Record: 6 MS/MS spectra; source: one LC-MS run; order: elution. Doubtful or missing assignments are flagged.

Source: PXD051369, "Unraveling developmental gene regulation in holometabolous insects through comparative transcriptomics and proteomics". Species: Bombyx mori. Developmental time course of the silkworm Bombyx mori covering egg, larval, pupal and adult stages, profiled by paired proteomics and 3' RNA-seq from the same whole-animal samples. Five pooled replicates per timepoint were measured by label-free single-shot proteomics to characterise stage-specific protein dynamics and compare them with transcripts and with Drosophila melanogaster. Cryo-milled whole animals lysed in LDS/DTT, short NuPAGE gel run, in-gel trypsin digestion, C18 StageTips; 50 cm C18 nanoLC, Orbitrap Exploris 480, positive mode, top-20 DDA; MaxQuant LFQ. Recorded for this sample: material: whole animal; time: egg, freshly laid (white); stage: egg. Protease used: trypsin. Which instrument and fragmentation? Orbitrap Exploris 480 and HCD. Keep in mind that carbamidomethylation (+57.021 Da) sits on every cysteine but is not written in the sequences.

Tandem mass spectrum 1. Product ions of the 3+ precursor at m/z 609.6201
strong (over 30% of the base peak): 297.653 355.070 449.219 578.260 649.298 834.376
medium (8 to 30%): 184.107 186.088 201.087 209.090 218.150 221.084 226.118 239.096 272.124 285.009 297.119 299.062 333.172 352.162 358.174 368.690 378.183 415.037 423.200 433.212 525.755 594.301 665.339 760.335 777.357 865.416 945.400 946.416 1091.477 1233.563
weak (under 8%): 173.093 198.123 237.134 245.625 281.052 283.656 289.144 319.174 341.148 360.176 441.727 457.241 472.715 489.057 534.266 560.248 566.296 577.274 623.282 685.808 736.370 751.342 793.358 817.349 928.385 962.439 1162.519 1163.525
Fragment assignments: y2 218.15, y3 378.18, y4 449.22, y5 578.26, y6 649.30, y7 777.36, y8 834.38, y9 962.44, y10 1091.48, y11 1162.52, y12 1233.56, y13(2+) 685.81, b3 358.17, b4 457.24, b5 594.30, b5(2+) 297.65, b6 665.34, b6(2+) 333.17, b7 736.37, b7(2+) 368.69, b8 865.42, b8(2+) 433.21, b10(2+) 525.76, y5-H2O 560.25, y7-NH3 760.34, y8-NH3 817.35, y9-NH3 945.40, y9-H2O(2+) 472.72, b2-NH3 226.12, b3-NH3 341.15, b5-NH3 577.27, b5-NH3(2+) 289.14, b7-NH3(2+) 360.18, int. AE-CO 173.09, int. QG 186.09, int. AE 201.09, int. VH 237.13, int. AAE 272.12, int. DVH 352.16, int. DVHA 423.20, y11 isotope 1163.53
Likeliest peptide: NKDVHAAEQGQAEACAK
ID confidence: almost certain
Precursor neutral mass: 1825.838 Da

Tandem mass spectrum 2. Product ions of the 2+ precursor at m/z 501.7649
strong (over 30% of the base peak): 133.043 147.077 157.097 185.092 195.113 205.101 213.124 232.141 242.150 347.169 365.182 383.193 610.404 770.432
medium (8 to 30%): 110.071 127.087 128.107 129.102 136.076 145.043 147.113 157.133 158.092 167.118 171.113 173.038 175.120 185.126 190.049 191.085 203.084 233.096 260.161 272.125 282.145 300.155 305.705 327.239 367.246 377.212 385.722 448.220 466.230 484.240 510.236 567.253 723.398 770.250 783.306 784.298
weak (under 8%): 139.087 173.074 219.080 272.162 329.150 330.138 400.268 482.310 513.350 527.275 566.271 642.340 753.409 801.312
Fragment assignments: y1 147.11, y3 400.27, y4 513.35, y5 610.40, y5(2+) 305.71, y6 770.43, y6(2+) 385.72, b2 233.10, y1-H2O 129.10, y6-NH3 753.41, y6-NH3(2+) 377.21, a2 205.10, int. PIR 367.25, int. CPIR 527.28, imm. C(cam) 133.04
Likeliest peptide: TMCPIRPK
ID confidence: almost certain
Precursor neutral mass: 1001.515 Da

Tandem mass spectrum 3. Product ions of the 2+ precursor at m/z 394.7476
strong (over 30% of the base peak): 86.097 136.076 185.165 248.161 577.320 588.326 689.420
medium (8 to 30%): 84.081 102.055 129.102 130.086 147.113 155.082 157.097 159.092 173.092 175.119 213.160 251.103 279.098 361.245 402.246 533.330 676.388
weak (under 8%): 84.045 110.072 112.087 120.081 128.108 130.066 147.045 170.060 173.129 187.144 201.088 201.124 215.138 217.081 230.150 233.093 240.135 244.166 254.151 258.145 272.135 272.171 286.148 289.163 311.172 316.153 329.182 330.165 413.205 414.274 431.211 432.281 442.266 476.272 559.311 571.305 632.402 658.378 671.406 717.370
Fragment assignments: y1 147.11, y2 248.16, y3 361.25, y4 432.28, y5 533.33, y6 632.40, y7 689.42, b2 157.10, y1-NH3 130.09, y2-H2O 230.15, y4-H2O 414.27, y7-H2O 671.41, a2 129.10, int. GVT-H2O 240.14, int. GVT 258.15, int. GVTA 329.18, imm. K-NH3 84.08, imm. L/I 86.10
Likeliest peptide: VGVTALTK
ID confidence: almost certain
Precursor neutral mass: 787.481 Da

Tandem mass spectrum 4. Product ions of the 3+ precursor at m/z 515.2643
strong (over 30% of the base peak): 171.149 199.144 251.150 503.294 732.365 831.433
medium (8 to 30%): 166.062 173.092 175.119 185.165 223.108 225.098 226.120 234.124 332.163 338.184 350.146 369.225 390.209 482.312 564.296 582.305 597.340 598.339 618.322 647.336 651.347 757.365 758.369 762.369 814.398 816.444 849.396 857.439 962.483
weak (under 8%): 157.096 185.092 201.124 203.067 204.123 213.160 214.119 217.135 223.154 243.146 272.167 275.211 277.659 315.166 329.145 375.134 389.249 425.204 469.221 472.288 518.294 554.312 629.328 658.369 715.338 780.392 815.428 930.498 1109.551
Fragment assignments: y2 275.21, y3 389.25, y4 518.29, y5 647.34, y6 762.37, y7 849.40, y7(2+) 425.20, y8 962.48, y9 1109.55, b2 251.15, b3 338.18, b5 582.31, y5-H2O 629.33, y5-H2O(2+) 315.17, b5-H2O 564.30, a2 223.15, a5 554.31, int. SPF 332.16, int. HSPF 469.22
Likeliest peptide: LHSPFLSDEENKK
ID confidence: almost certain
Precursor neutral mass: 1542.771 Da
Another precursor seems to contribute: VVVNDLGSAR (2+), giving y1 175.12, b2 199.14, y4 390.21, y5 503.29, y6 618.32, y7 732.37, y8 831.43, y9 930.50

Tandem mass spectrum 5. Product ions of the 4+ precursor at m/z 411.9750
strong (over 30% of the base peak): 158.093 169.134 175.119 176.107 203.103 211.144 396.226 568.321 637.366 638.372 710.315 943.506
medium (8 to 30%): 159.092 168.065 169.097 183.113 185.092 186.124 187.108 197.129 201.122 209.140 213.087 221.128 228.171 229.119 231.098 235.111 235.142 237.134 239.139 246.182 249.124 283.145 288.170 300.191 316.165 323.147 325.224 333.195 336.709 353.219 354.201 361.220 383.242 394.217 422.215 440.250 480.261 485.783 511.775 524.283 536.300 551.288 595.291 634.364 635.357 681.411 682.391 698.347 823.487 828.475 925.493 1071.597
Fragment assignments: y2 246.18, y3 383.24, y5 568.32, y6 681.41, y7 828.48, y8 943.51, y9 1071.60, y9(2+) 536.30, y11(2+) 634.36, b2 249.12, y2-H2O 228.17, y8-H2O 925.49, a2 221.13, int. GQH 323.15, int. PVK 325.22, int. GQHV 422.22, int. PVKD 440.25
Likeliest peptide: FTEPVKDFLGQHVK
ID confidence: almost certain
Precursor neutral mass: 1643.871 Da

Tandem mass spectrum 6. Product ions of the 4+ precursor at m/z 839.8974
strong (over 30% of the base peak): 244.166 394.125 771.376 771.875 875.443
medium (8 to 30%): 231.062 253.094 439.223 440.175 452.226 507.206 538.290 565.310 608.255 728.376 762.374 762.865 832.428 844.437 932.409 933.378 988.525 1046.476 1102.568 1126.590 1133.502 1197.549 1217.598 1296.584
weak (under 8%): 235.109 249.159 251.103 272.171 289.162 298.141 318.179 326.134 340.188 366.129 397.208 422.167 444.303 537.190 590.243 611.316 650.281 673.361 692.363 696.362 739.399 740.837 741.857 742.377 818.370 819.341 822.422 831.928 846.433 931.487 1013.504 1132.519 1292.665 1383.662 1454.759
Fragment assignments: y2 244.17, y8 932.41, y10 1132.52, b2 231.06, b3 394.13, b4 507.21, b5 608.26, b5-H2O 590.24, a3 366.13
Likeliest peptide: DDYLTPEGLVDKPELYAAAYSLNEENSDPK
ID confidence: about even
Precursor neutral mass: 3355.560 Da